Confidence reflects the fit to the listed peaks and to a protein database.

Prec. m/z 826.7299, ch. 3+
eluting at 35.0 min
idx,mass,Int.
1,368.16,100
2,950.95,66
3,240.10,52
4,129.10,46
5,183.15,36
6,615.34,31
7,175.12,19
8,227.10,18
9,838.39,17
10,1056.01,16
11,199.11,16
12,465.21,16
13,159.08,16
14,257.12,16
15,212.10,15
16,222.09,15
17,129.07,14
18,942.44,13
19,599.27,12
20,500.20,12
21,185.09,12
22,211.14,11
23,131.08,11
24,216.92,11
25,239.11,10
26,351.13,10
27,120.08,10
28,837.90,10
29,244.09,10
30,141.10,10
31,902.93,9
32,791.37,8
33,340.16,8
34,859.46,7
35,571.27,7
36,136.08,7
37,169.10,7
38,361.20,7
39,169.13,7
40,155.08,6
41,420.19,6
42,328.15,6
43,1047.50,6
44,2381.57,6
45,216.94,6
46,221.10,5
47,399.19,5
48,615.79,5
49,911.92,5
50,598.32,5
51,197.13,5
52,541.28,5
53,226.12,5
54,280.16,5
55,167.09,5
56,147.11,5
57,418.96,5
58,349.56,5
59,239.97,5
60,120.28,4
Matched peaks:
m/z 175.12: y1+
m/z 541.28: y4+
m/z 791.37: y6+
m/z 615.79: y10++
m/z 837.90: y16++
m/z 950.95: y18++
m/z 1056.01: y20++
m/z 240.10: b2+
m/z 368.16: b3+
m/z 465.21: b4+
m/z 942.44: y18-NH3++
m/z 1047.50: y20-NH3++
m/z 222.09: b2-H2O+
m/z 351.13: b3-NH3+
m/z 212.10: a2+
m/z 340.16: a3+
m/z 129.07: internal-AG
m/z 131.08: internal-SA-CO
m/z 155.08: internal-GP
m/z 159.08: internal-SA
m/z 183.15: internal-PL-CO
m/z 199.11: internal-PE-CO
m/z 211.14: internal-PL
m/z 221.10: internal-HT-H2O
m/z 226.12: internal-QP
m/z 227.10: internal-PE
m/z 239.11: internal-HT
m/z 257.12: internal-QQ
m/z 136.08: immonium Y
m/z 838.39: y16++ isotope
Potential peptides:
- (pyro)-QQQPLPEGSATAGPGRESYHTQR (confidence 90%)
PTMs: cyclisation to pyroglutamate on the N-terminus
Formula: C104H160N34O37
Monoisotopic mass: 2477.1684 Da
Error: -0.2 ppm
Explained intensity: 67%
Bond coverage: 9 of 22
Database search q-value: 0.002
Precursor neutral mass: 2477.168 Da

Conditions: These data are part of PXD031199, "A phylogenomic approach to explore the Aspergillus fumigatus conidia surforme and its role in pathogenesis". Experimental condition: material: conidial surface peptides (trypsin shaving); medium: potato dextrose agar. Protease for the digest: trypsin. Source instrument: Q Exactive HF.